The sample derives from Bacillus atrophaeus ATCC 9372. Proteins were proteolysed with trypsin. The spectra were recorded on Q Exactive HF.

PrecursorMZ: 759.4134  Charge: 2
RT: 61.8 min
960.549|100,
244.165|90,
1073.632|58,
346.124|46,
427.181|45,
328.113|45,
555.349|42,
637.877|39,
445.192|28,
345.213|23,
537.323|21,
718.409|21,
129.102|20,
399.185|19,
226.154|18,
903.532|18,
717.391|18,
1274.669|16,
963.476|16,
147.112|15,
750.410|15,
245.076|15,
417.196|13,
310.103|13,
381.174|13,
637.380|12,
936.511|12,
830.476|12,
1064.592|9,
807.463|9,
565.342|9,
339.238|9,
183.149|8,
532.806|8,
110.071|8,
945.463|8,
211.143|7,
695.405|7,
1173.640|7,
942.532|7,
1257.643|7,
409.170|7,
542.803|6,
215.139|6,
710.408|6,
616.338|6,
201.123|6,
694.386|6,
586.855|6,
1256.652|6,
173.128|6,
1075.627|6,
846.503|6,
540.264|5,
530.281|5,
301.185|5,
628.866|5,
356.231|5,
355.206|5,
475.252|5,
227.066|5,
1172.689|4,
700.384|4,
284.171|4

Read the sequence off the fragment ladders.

For precursor m/z 759.4134 and charge 2+: neutral mass 1516.812 Da.

Reading from the C-terminal end, the y series starts at water plus a proton (19.018):
y1 147.112: +128.094 = K
y2 244.165: +97.053 = P
y3 345.213: +101.048 = T
y5 555.349: +210.136 = tentatively L/I + P, order unknown
y6 718.409: +163.060 = Y
y7 846.503: +128.094 = K
y8 903.532: +57.029 = G
y9 960.549: +57.017 = G
y10 1073.632: +113.083 = L/I
From the final y ion to the whole peptide (MH+): 444.19 = a stretch that the mass alone does not identify

Reading from the N-terminal end, the b series starts at a proton (1.007):
b2 245.076: +244.069 = tentatively D + E, or M(+15.99) + P, order unknown
b3 346.124: +101.048 = T
b4 445.192: +99.068 = V
b ion 963.476: +518.284 = a stretch that the mass alone does not identify
b ion 1274.669: +311.193 = a stretch that the mass alone does not identify
Going from the last b ion to the whole peptide (MH+ minus water): 225.14 = tentatively K + P, order unknown

Result: (244.069 Da)TVLGGKY(210.136 Da)TPK, incomplete where a mass is shown. L = Leu or Ile.

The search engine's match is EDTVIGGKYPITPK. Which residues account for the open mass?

244.069 Da is ED, whose residues add up to 244.070.
210.136 Da is PI, whose residues add up to 210.137.
The peptide's calculated mass is 1516.814 Da.

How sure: confident
Annotated peaks:
147.112,y1
244.165,y2
345.213,y3
555.349,y5
718.409,y6
846.503,y7
903.532,y8
960.549,y9
1073.632,y10
537.323,y10^2
586.855,y11^2
637.380,y12^2
245.076,b2
346.124,b3
445.192,b4
963.476,b9
1274.669,b12
129.102,y1-H2O
226.154,y2-H2O
942.532,y9-H2O
628.866,y12-NH3^2
227.066,b2-H2O
328.113,b3-H2O
427.181,b4-H2O
540.264,b5-H2O
945.463,b9-H2O
1256.652,b12-H2O
1257.643,b12-NH3
417.196,a4
750.410,prec-H2O^2
173.128,internal TV-CO
183.149,internal PI-CO
201.123,internal TV
211.143,internal PI
215.139,internal IT
356.231,internal IGGK
475.252,internal YPIT